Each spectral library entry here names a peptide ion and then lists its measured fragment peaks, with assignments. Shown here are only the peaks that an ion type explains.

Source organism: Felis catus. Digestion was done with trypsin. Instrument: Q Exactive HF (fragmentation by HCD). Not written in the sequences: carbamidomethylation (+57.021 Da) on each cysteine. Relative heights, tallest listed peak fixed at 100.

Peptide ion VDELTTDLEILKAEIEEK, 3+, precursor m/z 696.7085
102.06; 31% imm(E)
129.10; 76% y1-H2O+
130.09; 47% y1-NH3+
147.11; 53% y1+
187.11; 62% a2+
215.10; 100% b2+
258.15; 24% y2-H2O+
300.12; 20% int. TTD-H2O
318.13; 27% int. TTD
330.17; 11% int. TDL
344.15; 36% b3+
358.16; 33% int. DEL
387.19; 21% y3-H2O+
405.20; 10% y3+
442.27; 13% int. LKAE
459.21; 12% int. DELT
518.28; 10% y4+
718.36; 32% y6+
846.46; 26% y7+
959.54; 24% y8+
1072.63; 13% y9+
1201.66; 12% y10+
Match probability: 0.99

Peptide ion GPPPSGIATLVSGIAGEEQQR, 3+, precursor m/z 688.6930
155.08; 36% b2+
175.12; 40% y1+
226.12; 11% int. VSG-H2O
240.10; 10% int. AGE-H2O
244.13; 16% int. VSG
258.11; 12% int. AGE
303.18; 15% y2+
357.22; 18% int. LVSG
431.24; 14% y3+
549.30; 13% int. PPPSGI
560.28; 27% y4+
606.33; 15% b7+
746.34; 100% y6+
760.40; 15% b9-H2O+
778.41; 14% b9+
817.38; 81% y7+
891.50; 21% b10+
930.46; 10% y8+
987.49; 20% y9+
1074.52; 32% y10+
1116.61; 9% b13-H2O+
1134.60; 11% b13+
Match probability: 0.99

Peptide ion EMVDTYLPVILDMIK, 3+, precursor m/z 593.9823
129.10; 16% y1-H2O+
130.09; 20% y1-NH3+
136.08; 100% imm(Y)
147.11; 31% y1+
169.13; 91% int. PV-CO
197.13; 70% int. PV
199.07; 5% int. DT-H2O
203.12; 6% int. MV-CO
215.10; 10% int. VD
217.08; 22% int. DT
229.12; 9% int. LD
231.12; 5% int. MV
233.10; 17% a2+
237.12; 16% int. TY-CO
243.08; 10% b2-H2O+
245.13; 5% int. MI
247.08; 12% int. DM
260.20; 23% y2+
261.09; 15% b2+
265.12; 14% int. TY
298.14; 26% int. VDT-H2O
310.21; 34% int. LPV
316.15; 18% int. VDT
342.15; 16% b3-H2O+
342.20; 48% int. ILD
360.16; 31% b3+
362.13; 27% int. DTY-H2O
380.14; 12% int. DTY
391.24; 25% y3+
457.18; 4% b4-H2O+
464.78; 18% y8++
473.25; 20% int. ILDM
506.27; 30% y4+
538.33; 39% int. PVILD
558.23; 18% b5-H2O+
576.23; 9% b5+
619.35; 33% y5+
669.37; 18% int. PVILDM
721.28; 5% b6-H2O+
732.43; 57% y6+
831.50; 21% y7+
928.55; 56% y8+
Match probability: 0.99

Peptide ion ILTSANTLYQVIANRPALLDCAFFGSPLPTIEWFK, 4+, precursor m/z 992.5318
292.13; 19% int. YQ
294.18; 27% y2+
295.14; 8% int. FF
312.19; 7% int. LPT
328.22; 7% b3+
347.10; 6% int. DCA
355.20; 10% int. GSPL
373.21; 6% int. LTSA
374.17; 7% int. TSAN
441.24; 27% int. PTIE
460.75; 18% y7++
468.28; 6% b5-H2O+
480.26; 25% y3+
510.30; 7% int. PALLD
591.29; 6% y4-H2O+
600.33; 9% b6+
609.30; 29% y4+
627.32; 13% int. PTIEW
651.38; 9% int. PLPTIE
683.38; 9% b7-H2O+
684.36; 8% b7-NH3+
701.39; 9% b7+
722.39; 11% y5+
774.39; 7% int. PTIEWF
796.45; 10% b8-H2O+
814.47; 7% b8+
823.44; 7% y6+
920.49; 100% y7+
1033.58; 16% y8+
1105.60; 10% b10+
1130.63; 69% y9+
1204.66; 10% b11+
1217.66; 14% y10+
1274.68; 43% y11+
1421.75; 17% y12+
1422.76; 18% y25-H2O++
Match probability: 0.99